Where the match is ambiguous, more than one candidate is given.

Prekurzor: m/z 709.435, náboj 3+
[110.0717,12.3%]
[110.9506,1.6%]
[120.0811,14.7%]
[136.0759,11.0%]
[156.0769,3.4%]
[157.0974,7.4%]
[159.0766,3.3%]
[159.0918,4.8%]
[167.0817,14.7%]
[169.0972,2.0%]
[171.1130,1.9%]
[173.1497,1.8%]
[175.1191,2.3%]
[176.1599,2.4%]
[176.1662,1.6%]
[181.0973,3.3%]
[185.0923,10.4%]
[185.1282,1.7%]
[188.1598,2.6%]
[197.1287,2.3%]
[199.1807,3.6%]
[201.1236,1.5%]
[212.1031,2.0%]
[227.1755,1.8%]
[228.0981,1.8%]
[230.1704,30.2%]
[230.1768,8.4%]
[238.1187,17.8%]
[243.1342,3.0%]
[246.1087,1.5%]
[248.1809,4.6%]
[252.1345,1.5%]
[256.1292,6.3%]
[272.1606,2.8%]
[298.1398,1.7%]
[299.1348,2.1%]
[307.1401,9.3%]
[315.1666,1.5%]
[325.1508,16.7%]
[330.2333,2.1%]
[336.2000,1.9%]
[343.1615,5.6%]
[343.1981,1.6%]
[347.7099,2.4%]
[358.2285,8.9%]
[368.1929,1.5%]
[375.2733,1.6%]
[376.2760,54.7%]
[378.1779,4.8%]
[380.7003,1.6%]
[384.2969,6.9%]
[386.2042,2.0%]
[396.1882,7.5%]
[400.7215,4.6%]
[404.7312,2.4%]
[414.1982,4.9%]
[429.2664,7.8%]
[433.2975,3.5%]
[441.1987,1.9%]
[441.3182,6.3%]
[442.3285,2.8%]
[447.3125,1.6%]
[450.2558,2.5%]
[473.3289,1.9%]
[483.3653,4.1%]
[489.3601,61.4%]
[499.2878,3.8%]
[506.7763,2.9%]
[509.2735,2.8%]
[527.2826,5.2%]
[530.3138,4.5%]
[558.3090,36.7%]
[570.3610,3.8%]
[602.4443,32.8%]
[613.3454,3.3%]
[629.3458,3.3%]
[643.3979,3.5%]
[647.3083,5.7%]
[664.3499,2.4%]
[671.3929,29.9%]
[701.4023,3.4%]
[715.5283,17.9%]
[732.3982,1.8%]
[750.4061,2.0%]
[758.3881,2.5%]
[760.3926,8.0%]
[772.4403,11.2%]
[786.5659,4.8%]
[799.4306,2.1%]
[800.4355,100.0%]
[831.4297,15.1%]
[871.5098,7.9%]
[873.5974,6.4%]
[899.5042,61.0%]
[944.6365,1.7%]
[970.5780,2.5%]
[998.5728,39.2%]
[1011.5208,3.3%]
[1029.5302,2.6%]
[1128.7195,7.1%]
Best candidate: [+229.1629]-QAQ[+0.9840]IEVVPSASALIIK[+229.1629], probability 0.99
Molecular formula: C91[13C]8H170N20[15N]2O28; Calculated mass: 2125.2764 Da; Explained intensity: 72%; Backbone bonds with an ion: 14 of 15; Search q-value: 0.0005; Protein: Large ribosomal subunit protein uL11 (RPL12, P30050); Residues: 68-83; Protein's organism: Homo sapiens; Neutral mass: 2125.283 Da; Order taken from the database: P8-S9
Assignments: 376.2760 is y1, 489.3601 is y2, 602.4443 is y3, 715.5283 is y4, 786.5659 is y5, 873.5974 is y6, 944.6365 is y7, 1128.7195 is y9, 358.2285 is b1, 429.2664 is b2, 558.3090 is b3, 671.3929 is b4, 800.4355 is b5, 899.5042 is b6, 998.5728 is b7, 330.2333 is a1, 530.3138 is a3, 643.3979 is a4, 772.4403 is a5, 871.5098 is a6, 970.5780 is a7, 157.0974 is int. PS-CO, 159.0766 is int. SA, 167.0817 is int. PS-H2O, 185.0923 is int. PS, 185.1282 is int. AL, 197.1287 is int. VP, 199.1807 is int. LI-CO, 227.1755 is int. LI, 228.0981 is int. SAS-H2O, 238.1187 is int. PSA-H2O, 243.1342 is int. Q[+0.9840]I, 246.1087 is int. SAS, 256.1292 is int. PSA, 272.1606 is int. SAL, 343.1615 is int. PSAS, 343.1981 is int. ASAL, 414.1982 is int. PSASA, 527.2826 is int. PSASAL, 230.1704 is intact tag

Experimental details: The biological material was derived from Homo sapiens. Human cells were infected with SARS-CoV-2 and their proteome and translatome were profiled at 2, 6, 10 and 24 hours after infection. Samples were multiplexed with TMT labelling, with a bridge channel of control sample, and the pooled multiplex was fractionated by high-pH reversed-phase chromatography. Experimental condition: run type: fraction series; material: cells; fraction: 5. Proteins were subjected to digestion with trypsin. Which instrument and fragmentation? Q Exactive HF and HCD.